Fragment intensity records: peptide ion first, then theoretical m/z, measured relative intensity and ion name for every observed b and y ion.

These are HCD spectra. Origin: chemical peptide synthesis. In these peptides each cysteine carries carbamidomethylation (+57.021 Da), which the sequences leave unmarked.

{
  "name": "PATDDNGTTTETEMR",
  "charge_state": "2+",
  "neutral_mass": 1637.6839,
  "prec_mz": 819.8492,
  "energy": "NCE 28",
  "ions": [[1025.457,100,"y9"],[867.388,96,"y7"],[1139.500,93,"y10"],[169.097,75,"b2"],[500.199,75,"b5"],[766.340,62,"y6"],[385.172,52,"b4"],[1254.527,51,"y11"],[968.435,45,"y8"],[270.145,44,"b3"],[1470.601,44,"y13"],[536.250,43,"y4"],[665.292,40,"y5"],[306.159,39,"y2"],[1369.554,39,"y12"],[735.804,25,"y13++"],[614.242,24,"b6"],[175.119,21,"y1"],[435.202,12,"y3"],[771.323,10,"y14++"],[671.263,7,"b7"]]
}

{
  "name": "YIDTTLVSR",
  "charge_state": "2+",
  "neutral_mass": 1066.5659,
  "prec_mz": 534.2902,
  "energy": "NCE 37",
  "ions": [[791.426,100,"y7"],[676.399,35,"y6"],[575.351,12,"y5"],[904.510,12,"y8"],[474.303,10,"y4"],[175.119,8,"y1"],[277.155,6,"b2"],[262.151,5,"y2"],[361.219,5,"y3"],[392.182,3,"b3"]]
}

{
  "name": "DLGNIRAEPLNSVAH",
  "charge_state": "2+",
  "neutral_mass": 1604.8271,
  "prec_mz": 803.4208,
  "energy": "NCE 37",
  "ions": [[156.077,100,"y1"],[227.114,47,"y2"],[869.448,22,"b8"],[1079.584,10,"b10"],[1280.659,8,"b12"],[229.118,6,"b2"],[483.754,5,"b9++"],[326.182,4,"y3"],[400.183,4,"b4"],[1193.627,4,"b11"],[413.214,3,"y4"],[513.267,3,"b5"],[640.833,3,"b12++"],[669.368,3,"b6"],[737.394,3,"y7"],[1379.728,3,"b13"],[1450.765,3,"b14"],[286.140,2,"b3"],[435.227,2,"b8++"],[527.257,2,"y5"],[740.405,2,"b7"],[966.500,2,"b9"],[540.296,1,"b10++"],[597.317,1,"b11++"],[745.907,1,"y14++"]]
}

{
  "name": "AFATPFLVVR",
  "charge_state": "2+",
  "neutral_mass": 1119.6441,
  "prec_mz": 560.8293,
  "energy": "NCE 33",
  "ions": [[730.461,100,"y6"],[902.546,55,"y8"],[219.113,41,"b2"],[831.509,23,"y7"],[290.150,19,"b3"],[365.734,17,"y6++"],[633.408,11,"y5"],[175.119,10,"y1"],[486.340,10,"y4"],[391.198,7,"b4"],[373.256,4,"y3"],[416.258,3,"y7++"],[274.187,2,"y2"]]
}

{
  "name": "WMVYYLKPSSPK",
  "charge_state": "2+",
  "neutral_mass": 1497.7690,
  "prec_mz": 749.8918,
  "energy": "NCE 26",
  "ions": [[1082.588,100,"y9"],[318.127,97,"b2"],[1181.656,80,"y10"],[515.282,65,"y5"],[591.332,59,"y10++"],[919.525,58,"y8"],[417.195,51,"b3"],[756.461,40,"y7"],[643.377,38,"y6"],[656.852,37,"y11++"],[244.166,26,"y2"],[541.798,16,"y9++"],[1312.697,14,"y11"],[628.313,12,"b10++"],[1255.618,10,"b10"],[580.259,9,"b4"],[856.406,9,"b6"],[743.322,8,"b5"]]
}

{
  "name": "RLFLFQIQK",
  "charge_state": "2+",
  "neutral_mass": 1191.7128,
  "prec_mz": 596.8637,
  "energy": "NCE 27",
  "ions": [[918.556,100,"b7"],[805.472,88,"b6"],[1046.615,68,"b8"],[147.113,40,"y1"],[275.171,36,"y2"],[677.413,35,"b5"],[530.345,22,"b4"],[403.240,20,"b6++"],[388.255,14,"y3"],[459.782,13,"b7++"],[339.210,8,"b5++"],[417.261,6,"b3"],[663.382,4,"y5"]]
}

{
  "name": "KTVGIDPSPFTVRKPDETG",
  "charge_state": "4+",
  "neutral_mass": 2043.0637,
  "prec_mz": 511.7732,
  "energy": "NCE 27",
  "ions": [[623.825,100,"y11++"],[715.867,49,"y13++"],[477.581,47,"y13+++"],[614.351,35,"b6"],[499.324,22,"b5"],[386.240,18,"b4"],[667.341,17,"y12++"],[416.219,15,"y11+++"],[307.679,6,"b6++"],[356.205,6,"b7++"],[515.923,6,"y14+++"],[329.218,5,"b3"],[575.299,5,"y10++"],[773.381,5,"y14++"],[399.721,3,"b8++"],[798.436,3,"b8"],[230.150,2,"b2"],[501.764,2,"y9++"],[518.209,2,"y5"],[711.404,2,"b7"],[177.087,1,"y2"]]
}

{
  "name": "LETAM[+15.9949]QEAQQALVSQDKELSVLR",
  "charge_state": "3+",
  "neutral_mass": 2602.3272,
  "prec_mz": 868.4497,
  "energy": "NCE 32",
  "ions": [[892.997,100,"y16++"],[1174.643,89,"y10"],[243.134,82,"b2"],[1021.547,66,"y18++"],[957.518,64,"y17++"],[1273.711,58,"y11"],[1095.065,46,"y19++"],[587.825,43,"y10++"],[857.478,35,"y15++"],[1386.795,29,"y12"],[844.525,27,"y7"],[793.449,26,"y14++"],[344.182,25,"b3"],[637.359,24,"y11++"],[959.552,24,"y8"],[729.420,23,"y13++"],[716.430,22,"y6"],[1181.108,22,"y21++"],[175.119,21,"y1"],[693.901,21,"y12++"],[1087.611,21,"y9"],[1130.584,21,"y20++"],[474.303,20,"y4"],[587.388,20,"y5"],[1457.832,19,"y13"],[415.219,10,"b4"],[422.766,8,"y7++"],[387.271,7,"y3"],[562.254,7,"b5"],[890.392,7,"b8"],[1585.891,7,"y14"],[288.203,6,"y2"],[690.313,6,"b6"],[1245.629,6,"y22++"],[1713.949,5,"y15"],[544.309,4,"y9++"],[819.355,4,"b7"],[1018.451,4,"b9"],[1217.547,4,"b11"]]
}

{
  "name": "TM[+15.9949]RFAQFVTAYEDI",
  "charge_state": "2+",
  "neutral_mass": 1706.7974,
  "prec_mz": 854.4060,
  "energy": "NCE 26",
  "ions": [[997.492,100,"b8"],[1169.577,99,"b10"],[1098.540,42,"b9"],[585.292,41,"b10++"],[1332.641,41,"b11"],[539.235,30,"y4"],[751.356,24,"b6"],[788.859,24,"b13++"],[549.774,23,"b9++"],[666.824,23,"b11++"],[898.424,23,"b7"],[711.320,22,"y6"],[247.129,19,"y2"],[376.171,17,"y3"],[499.250,16,"b8++"],[731.345,14,"b12++"],[132.102,13,"y1"],[1461.683,13,"b12"],[449.716,8,"b7++"],[405.191,6,"b3"]]
}

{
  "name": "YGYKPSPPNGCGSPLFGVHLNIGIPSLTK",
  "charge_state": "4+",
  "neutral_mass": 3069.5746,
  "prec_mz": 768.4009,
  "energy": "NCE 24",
  "ions": [[853.504,100,"y16++"],[925.530,36,"y18++"],[569.338,33,"y16+++"],[792.423,21,"y23+++"],[696.335,18,"b6"],[683.298,15,"b13++"],[397.198,13,"b7++"],[545.329,13,"y5"],[748.435,12,"y14++"],[1034.056,12,"y20++"],[531.256,10,"b10++"],[897.020,10,"y17++"],[445.724,8,"b8++"],[502.745,8,"b9++"],[611.271,8,"b11++"],[1004.484,7,"b9"],[670.700,6,"y19+++"],[804.977,6,"y15++"],[853.784,6,"y25+++"],[1005.546,6,"y19++"],[1091.078,6,"y21++"],[384.155,5,"b3"],[512.250,5,"b4"],[674.901,5,"y13++"],[715.435,5,"y7"],[760.072,5,"y22+++"],[221.092,4,"b2"],[598.349,4,"y17+++"],[942.562,4,"y9"],[969.844,4,"y28+++"],[1061.505,4,"b10"],[1139.604,4,"y22++"],[1365.589,4,"b13"],[596.856,3,"y11++"],[639.782,3,"b12++"],[689.707,3,"y20+++"],[950.837,3,"y27+++"],[1192.705,3,"y11"],[248.160,2,"y2"],[896.483,2,"y26+++"],[1055.646,2,"y10"],[609.303,1,"b5"],[828.519,1,"y8"]]
}

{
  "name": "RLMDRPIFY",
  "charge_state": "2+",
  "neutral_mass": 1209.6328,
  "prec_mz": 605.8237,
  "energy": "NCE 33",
  "ions": [[516.260,100,"b4"],[695.388,86,"y5"],[1054.539,43,"y8"],[941.455,39,"y7"],[182.081,38,"y1"],[329.150,38,"y2"],[336.684,34,"b5++"],[515.287,25,"b8++"],[441.753,23,"b7++"],[810.414,16,"y6"],[672.361,15,"b5"],[539.286,14,"y4"],[401.233,10,"b3"]]
}

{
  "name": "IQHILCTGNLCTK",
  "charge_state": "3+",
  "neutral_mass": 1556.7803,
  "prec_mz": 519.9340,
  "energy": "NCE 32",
  "ions": [[379.209,100,"b3"],[692.340,83,"y6"],[492.293,80,"b4"],[408.191,64,"y3"],[793.387,55,"y7"],[605.377,46,"b5"],[635.318,46,"y5"],[521.275,43,"y4"],[248.160,30,"y2"],[953.418,18,"y8"],[147.113,16,"y1"],[242.150,12,"b2"],[765.408,11,"b6"],[303.192,8,"b5++"],[1066.502,8,"y9"],[477.213,6,"y8++"],[658.826,6,"y11++"],[383.207,5,"b6++"],[397.197,4,"y7++"],[1037.520,4,"b9"],[1179.586,4,"y10"],[246.650,3,"b4++"],[261.141,2,"y4++"],[318.163,2,"y5++"],[866.455,2,"b7"],[923.477,2,"b8"],[433.731,1,"b7++"],[575.805,1,"b10++"],[706.345,1,"b12++"]]
}

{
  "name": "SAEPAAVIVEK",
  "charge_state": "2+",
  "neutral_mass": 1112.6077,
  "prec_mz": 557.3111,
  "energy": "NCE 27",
  "ions": [[826.503,100,"y8"],[413.755,75,"y8++"],[159.076,38,"b2"],[288.119,19,"b3"],[488.308,14,"y4"],[955.546,12,"y9"],[587.376,11,"y5"],[658.413,11,"y6"],[729.451,11,"y7"],[375.224,6,"y3"],[147.113,4,"y1"],[276.155,2,"y2"],[365.229,2,"y7++"],[478.277,1,"y9++"],[626.314,1,"b7"]]
}